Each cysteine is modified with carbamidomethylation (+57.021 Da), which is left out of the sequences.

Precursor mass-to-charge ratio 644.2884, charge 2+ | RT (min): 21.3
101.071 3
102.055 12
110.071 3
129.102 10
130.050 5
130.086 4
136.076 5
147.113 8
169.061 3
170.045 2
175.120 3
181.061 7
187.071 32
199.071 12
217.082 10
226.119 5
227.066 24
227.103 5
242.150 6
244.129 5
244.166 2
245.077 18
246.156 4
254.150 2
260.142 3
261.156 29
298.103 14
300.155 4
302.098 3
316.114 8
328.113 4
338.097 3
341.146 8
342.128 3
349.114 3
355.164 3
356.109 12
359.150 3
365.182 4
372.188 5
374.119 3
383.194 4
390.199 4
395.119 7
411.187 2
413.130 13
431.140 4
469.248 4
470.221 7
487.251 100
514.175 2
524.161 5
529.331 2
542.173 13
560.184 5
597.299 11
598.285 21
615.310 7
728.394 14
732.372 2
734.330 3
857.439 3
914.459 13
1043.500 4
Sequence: EDEGEIQPENK (firm)
Elemental formula: C52H82N14O24
Precursor error: -0.3 ppm
Share of listed intensity explained: 82%
Bond coverage: 9 of 10
Taxon: Homo sapiens
Order not fixed by the main ion series: E1-D2
Fragment ions:
imm(Q)	101.07
a1	102.06
y1-H2O	129.10
y1-NH3	130.09
y1	147.11
internal-EG-H2O	169.06
internal-EG	187.07
a2	217.08
internal-QP	226.12
b2-H2O	227.07
internal-PE	227.10
internal-IQ	242.15
y2-NH3	244.13
b2	245.08
y2	261.16
internal-EGE-H2O	298.10
internal-GEI	300.16
internal-DEG	302.10
internal-EGE	316.11
internal-PEN	341.15
internal-QPE	355.16
b3-H2O	356.11
y3-H2O	372.19
b3	374.12
y3	390.20
b4-H2O	413.13
b4	431.14
y4-NH3	470.22
y4	487.25
b5-H2O	542.17
b5	560.18
y5-H2O	597.30
y5-NH3	598.29
y5	615.31
y6	728.39
y7	857.44
y8	914.46
y9	1043.50

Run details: The study's record names Homo sapiens and Mus musculus. The sample: material: pancreatic islets. Protease: trypsin. How were the spectra acquired? On Q Exactive, using HCD.